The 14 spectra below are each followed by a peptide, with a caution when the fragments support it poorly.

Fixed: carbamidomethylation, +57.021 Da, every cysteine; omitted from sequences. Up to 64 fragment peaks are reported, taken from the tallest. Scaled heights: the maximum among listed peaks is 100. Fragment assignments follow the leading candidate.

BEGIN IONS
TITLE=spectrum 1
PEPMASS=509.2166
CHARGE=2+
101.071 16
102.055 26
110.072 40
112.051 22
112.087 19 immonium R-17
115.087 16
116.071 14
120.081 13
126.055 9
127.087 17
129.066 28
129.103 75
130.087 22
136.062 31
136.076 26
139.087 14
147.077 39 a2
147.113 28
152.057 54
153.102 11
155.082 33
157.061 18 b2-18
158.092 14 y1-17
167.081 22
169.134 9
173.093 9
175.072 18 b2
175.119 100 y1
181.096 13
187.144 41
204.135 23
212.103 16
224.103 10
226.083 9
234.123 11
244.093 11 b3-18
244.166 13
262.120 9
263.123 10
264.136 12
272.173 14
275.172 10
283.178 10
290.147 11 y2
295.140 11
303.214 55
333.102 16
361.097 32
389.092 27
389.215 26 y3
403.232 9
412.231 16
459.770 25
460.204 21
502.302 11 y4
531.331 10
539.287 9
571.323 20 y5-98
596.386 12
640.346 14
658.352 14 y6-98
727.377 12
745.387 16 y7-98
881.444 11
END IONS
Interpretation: SSSSS(ph)LVDR
Conf.: 90%
Other possibilities: SSSS(ph)SLVDR (10%)
The doubt is over which residue is modified.
Intensity explained: 24% | Source protein: Uncharacterized protein (NCU05575, Q7S6Y8) | Position in protein: 739-747 | Order taken from the database: S3-S5

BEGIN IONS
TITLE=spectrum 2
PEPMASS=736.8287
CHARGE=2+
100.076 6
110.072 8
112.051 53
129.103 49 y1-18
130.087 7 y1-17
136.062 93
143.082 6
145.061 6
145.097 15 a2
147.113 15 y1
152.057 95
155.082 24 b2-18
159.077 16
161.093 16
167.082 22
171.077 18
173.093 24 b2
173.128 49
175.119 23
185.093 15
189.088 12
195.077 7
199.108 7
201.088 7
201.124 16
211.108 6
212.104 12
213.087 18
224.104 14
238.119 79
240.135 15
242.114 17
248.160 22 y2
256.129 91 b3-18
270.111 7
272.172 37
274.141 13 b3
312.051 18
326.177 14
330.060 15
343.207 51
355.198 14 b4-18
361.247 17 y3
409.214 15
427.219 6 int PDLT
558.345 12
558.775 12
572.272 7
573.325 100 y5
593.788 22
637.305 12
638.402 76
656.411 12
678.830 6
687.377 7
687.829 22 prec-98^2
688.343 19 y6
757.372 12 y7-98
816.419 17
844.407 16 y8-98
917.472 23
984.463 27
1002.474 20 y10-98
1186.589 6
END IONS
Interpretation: ATTVSASS(ph)DPDLTK
Conf.: 50%
Other possibilities: ATTVSAS(ph)SDPDLTK (30%); ATTVS(ph)ASSDPDLTK (20%)
The doubt is over which residue is modified.
Source protein: Uncharacterized protein (NCU07000, Q7SAF0) | Position in protein: 299-312

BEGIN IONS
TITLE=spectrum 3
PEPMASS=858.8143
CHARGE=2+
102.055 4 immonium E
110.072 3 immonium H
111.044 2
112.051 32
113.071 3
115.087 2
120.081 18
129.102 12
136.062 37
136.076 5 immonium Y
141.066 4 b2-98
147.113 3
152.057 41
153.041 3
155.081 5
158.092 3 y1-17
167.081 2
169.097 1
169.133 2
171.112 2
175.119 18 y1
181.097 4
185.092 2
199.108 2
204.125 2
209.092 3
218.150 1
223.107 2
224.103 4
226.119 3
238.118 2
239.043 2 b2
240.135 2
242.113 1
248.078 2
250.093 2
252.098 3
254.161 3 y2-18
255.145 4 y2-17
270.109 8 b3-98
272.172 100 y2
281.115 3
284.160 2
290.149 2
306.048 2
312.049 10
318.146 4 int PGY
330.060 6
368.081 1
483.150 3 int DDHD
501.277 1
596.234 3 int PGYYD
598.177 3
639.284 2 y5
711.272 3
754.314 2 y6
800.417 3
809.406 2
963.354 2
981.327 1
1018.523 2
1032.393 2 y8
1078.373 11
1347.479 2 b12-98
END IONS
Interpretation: S(ph)AEPGYYDDHDDPR
Conf.: 99%
Other possibilities: none found
Intensity explained: 40% | Source protein: DUF3824 domain-containing protein (NCU02718, V5IPA8) | Position in protein: 83-96 | Order taken from the database: S1-A2, E3-Y6, Y7-D8, H10-D12

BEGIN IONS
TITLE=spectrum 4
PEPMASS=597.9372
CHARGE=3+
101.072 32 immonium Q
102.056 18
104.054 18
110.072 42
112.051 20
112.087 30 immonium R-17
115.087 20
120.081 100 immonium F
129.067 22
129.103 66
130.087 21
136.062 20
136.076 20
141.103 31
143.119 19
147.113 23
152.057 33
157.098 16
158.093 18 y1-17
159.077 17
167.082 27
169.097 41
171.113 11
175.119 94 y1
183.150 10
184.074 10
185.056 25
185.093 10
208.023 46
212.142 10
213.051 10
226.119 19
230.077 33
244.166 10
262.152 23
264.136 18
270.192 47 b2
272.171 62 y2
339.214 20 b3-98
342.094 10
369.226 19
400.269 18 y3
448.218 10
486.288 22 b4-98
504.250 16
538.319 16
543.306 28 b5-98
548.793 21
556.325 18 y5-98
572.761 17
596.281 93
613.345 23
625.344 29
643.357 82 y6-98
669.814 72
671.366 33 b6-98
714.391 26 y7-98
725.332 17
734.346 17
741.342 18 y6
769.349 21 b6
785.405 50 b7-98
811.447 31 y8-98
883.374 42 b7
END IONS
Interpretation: RLS(ph)FGQNPASSS(ph)KPR
Conf.: 65%
Other possibilities: RLS(ph)FGQNPASS(ph)SKPR (30%)
The doubt is over which residue is modified.
Source protein: PH domain-containing protein (NCU02750, Q7SGA0) | Position in protein: 528-542

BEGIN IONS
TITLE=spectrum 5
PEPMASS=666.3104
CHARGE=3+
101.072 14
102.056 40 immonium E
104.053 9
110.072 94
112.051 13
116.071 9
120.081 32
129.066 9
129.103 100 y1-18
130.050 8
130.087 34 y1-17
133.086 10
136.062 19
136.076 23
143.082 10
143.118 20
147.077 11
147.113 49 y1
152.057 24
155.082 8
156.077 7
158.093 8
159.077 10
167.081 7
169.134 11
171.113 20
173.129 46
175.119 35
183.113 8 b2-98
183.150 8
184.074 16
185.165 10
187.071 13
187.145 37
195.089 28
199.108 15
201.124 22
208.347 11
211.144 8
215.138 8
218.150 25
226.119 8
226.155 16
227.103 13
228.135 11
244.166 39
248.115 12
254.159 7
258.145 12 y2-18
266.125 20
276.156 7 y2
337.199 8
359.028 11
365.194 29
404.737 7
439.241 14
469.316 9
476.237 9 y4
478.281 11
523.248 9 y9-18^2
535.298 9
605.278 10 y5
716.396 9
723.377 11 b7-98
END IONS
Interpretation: S(ph)LGRPETITEEVEAEEK
Conf.: 45%
Other possibilities: SLGRPETIT(ph)EEVEAEEK (25%); SLGRPET(ph)ITEEVEAEEK (20%)
The doubt is over which residue is modified.
Source protein: mitogen-activated protein kinase kinase (os-5, V5IQK3) | Position in protein: 599-615

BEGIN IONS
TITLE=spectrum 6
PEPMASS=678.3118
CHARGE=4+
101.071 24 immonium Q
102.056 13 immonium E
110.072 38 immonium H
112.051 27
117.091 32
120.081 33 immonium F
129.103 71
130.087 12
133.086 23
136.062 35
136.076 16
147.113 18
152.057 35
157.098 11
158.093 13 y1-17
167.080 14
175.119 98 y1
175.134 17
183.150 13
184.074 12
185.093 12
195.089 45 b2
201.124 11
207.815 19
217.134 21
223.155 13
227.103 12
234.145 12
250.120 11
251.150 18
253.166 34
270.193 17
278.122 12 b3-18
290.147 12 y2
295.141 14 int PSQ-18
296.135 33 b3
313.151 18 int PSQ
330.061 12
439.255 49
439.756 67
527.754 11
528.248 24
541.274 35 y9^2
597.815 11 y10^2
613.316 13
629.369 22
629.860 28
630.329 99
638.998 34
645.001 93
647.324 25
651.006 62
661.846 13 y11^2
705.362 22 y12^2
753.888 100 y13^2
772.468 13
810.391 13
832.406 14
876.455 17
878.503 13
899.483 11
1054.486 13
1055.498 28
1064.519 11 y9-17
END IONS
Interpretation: GHTPSGQQS(ph)PFPSQLPPRPETNDR
Conf.: 75%
Other possibilities: GHTPS(ph)GQQSPFPSQLPPRPETNDR (15%)
The doubt is over which residue is modified.
Source protein: WW domain-containing protein (NCU01645, Q1K4Z5) | Position in protein: 128-151

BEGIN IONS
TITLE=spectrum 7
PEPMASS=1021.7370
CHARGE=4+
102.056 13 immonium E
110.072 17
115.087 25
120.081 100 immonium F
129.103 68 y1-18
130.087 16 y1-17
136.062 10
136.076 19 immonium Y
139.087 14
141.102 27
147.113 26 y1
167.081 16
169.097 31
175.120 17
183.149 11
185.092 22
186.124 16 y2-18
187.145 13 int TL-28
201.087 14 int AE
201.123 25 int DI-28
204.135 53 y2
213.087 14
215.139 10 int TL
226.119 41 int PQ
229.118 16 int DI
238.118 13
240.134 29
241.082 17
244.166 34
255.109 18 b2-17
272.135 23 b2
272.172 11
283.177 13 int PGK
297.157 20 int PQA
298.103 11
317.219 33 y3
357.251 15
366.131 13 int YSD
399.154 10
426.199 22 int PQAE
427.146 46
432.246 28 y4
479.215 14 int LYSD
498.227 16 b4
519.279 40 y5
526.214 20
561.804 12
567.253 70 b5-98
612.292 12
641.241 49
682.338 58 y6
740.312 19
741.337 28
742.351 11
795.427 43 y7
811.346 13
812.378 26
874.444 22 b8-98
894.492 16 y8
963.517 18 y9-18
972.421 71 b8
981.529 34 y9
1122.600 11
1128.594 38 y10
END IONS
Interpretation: DRPES(ph)PPLPQAETETTPGKEEAEATTLFSVLYSDIGK
Conf.: 90%
Other possibilities: none found
Intensity explained: 64% | Source protein: LYC1 C-terminal domain-containing protein (NCU07895, Q7S881) | Position in protein: 158-194 | Order taken from the database: D1-R2, P3-E4, S5-L8, P9-L27

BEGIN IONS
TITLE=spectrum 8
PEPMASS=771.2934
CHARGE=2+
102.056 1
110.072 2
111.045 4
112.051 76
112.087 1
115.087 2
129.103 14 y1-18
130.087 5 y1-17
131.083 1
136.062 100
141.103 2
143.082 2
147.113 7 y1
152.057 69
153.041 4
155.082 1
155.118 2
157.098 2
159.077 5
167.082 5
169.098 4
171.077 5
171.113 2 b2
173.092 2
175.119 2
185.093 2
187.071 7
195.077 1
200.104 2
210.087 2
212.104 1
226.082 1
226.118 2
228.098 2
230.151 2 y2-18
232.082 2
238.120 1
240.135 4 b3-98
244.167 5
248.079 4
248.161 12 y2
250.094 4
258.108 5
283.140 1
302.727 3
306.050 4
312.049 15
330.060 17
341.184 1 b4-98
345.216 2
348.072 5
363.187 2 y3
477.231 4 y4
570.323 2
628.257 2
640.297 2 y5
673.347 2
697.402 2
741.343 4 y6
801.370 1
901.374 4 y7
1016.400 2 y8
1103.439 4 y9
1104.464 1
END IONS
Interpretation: LGS(ph)TSDCTYNDTK
Conf.: 55%
Other possibilities: LGST(ph)SDCTYNDTK (35%)
The doubt is over which residue is modified.
Source protein: Rhodopsin domain-containing protein (NCU08718, Q1K8V8) | Position in protein: 351-363

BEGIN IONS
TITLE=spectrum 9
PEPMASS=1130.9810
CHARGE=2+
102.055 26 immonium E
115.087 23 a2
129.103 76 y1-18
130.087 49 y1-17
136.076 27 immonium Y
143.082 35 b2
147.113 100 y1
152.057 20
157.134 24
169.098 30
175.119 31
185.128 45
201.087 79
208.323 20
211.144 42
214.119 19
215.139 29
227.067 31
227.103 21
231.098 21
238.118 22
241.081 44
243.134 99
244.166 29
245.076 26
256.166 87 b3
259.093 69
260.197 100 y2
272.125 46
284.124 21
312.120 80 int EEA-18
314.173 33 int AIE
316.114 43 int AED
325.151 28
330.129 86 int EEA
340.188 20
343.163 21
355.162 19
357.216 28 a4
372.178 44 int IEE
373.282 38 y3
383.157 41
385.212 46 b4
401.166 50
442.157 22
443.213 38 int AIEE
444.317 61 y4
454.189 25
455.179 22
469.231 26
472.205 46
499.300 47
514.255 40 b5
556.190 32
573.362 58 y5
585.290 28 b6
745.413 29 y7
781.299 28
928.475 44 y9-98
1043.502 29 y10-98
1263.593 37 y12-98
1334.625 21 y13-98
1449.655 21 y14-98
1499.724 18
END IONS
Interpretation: AAIEEAEDAGYDNS(ph)GDEAIIK
Conf.: 99%
Other possibilities: none found
Intensity explained: 52% | Source protein: SWR1-complex protein 5 (crc-2, Q7RYI3) | Position in protein: 56-76 | Order taken from the database: E7-S14, G15-D16

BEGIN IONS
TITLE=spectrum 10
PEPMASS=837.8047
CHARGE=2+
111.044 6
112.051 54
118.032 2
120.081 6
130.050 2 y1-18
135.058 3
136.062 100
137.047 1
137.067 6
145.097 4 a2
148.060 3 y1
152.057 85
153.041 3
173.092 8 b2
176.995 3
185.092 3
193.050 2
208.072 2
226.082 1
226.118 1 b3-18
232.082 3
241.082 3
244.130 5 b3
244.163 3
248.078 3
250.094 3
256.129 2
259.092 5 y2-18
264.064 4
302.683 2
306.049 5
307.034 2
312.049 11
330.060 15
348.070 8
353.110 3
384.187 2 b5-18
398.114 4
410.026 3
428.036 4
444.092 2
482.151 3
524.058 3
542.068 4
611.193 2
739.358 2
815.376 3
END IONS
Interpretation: TAAASAAQEEES(ph)GDEE
Conf.: 45%
Other possibilities: TAAAS(ph)AAQEEESGDEE (15%)
The doubt is over which residue is modified.

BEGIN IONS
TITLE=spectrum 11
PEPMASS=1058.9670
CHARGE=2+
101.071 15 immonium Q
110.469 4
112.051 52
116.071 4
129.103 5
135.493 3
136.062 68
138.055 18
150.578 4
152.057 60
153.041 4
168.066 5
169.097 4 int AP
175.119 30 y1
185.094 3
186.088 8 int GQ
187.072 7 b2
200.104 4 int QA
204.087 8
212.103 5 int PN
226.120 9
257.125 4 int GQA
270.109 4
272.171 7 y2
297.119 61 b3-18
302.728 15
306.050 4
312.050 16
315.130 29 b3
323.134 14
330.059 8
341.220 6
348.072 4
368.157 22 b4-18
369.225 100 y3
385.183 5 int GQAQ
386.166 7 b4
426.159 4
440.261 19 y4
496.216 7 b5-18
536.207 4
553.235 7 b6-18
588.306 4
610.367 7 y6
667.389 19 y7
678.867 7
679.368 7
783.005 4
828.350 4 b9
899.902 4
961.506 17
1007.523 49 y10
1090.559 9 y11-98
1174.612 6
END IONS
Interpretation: EGQAQGEGATT(ph)PNEGGLAPPR
Conf.: 90%
Other possibilities: EGQAQGEGAT(ph)TPNEGGLAPPR (5%)
The doubt is over which residue is modified.
Intensity explained: 53% | Source protein: Eukaryotic translation initiation factor 2A (NCU06099, Q7S5I8) | Position in protein: 538-558 | Order taken from the database: E1-G2, Q5-A9, T10-T11, P12-E14, G16-L17

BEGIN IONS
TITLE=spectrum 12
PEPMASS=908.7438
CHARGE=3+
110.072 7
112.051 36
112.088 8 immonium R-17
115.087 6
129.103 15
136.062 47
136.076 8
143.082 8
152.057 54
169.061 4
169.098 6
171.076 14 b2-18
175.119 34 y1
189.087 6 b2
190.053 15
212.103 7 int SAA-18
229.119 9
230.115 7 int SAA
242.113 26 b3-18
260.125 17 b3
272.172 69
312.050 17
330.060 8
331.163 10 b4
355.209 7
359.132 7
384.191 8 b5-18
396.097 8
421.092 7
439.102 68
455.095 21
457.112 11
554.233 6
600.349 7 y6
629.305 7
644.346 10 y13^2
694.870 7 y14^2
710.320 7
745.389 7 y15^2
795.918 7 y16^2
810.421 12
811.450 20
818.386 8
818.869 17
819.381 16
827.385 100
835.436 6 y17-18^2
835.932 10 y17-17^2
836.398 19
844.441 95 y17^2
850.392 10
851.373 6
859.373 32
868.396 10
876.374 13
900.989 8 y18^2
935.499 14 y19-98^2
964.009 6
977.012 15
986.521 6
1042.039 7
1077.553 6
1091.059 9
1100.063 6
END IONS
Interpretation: TSAAAS(ph)STS(ph)LPTTTTTNAGSRPVAGTR
Conf.: 45%
Other possibilities: TSAAASS(ph)TS(ph)LPTTTTTNAGSRPVAGTR (25%); TSAAASST(ph)S(ph)LPTTTTTNAGSRPVAGTR (15%)
The doubt is over which residue is modified.
Source protein: Uncharacterized protein (NCU00666, Q7SHY6) | Position in protein: 191-217

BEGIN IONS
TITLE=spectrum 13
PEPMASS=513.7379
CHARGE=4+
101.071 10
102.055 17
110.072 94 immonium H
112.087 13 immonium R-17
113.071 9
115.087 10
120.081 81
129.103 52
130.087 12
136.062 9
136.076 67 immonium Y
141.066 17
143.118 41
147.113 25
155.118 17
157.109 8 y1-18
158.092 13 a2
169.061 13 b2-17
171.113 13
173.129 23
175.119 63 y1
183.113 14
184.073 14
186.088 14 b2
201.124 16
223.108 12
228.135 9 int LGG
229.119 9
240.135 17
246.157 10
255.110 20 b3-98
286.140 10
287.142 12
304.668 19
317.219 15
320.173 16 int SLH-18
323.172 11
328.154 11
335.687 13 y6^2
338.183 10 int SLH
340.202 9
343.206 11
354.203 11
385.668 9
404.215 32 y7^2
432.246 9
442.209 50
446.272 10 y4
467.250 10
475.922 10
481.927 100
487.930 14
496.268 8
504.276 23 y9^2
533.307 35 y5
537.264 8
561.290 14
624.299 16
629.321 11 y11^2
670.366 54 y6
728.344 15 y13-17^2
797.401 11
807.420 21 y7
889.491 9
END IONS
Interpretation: ANS(ph)LGGTNSYSLHHSATVR
Conf.: 80%
Other possibilities: ANSLGGT(ph)NSYSLHHSATVR (15%)
The doubt is over which residue is modified.
Source protein: DNA repair and recombination protein RAD5C (NCU05246, Q7S8T9) | Position in protein: 348-366

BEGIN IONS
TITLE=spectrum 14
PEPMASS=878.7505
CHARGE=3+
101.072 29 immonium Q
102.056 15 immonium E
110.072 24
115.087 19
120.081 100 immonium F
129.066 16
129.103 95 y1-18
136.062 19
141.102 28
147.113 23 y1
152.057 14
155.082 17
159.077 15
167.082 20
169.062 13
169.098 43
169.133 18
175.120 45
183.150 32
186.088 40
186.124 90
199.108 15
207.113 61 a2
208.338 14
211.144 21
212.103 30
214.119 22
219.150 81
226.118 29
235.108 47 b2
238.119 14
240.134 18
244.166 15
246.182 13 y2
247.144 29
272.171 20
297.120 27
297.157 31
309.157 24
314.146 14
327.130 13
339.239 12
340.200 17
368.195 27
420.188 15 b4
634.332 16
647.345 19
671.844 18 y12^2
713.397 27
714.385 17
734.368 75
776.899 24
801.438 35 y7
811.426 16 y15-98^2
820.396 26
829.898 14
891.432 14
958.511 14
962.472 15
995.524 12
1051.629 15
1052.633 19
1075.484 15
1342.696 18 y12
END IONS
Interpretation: SFGQQPAAGAPS(ph)LPNDSKPTVEEVK
Conf.: 90%
Other possibilities: none found
Intensity explained: 28% | Source protein: G2/M phase checkpoint control protein Sum2 (NCU03366, Q7RX24) | Position in protein: 263-287 | Order taken from the database: S1-F2, G3-Q4, Q5-L13, P14-K18, P19-E23

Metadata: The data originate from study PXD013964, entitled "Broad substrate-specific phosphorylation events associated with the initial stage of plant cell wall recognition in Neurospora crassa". Sample source (organism): Neurospora crassa. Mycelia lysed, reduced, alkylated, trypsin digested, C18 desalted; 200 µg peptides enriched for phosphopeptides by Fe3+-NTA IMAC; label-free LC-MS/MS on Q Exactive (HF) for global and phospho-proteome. The protease here was trypsin.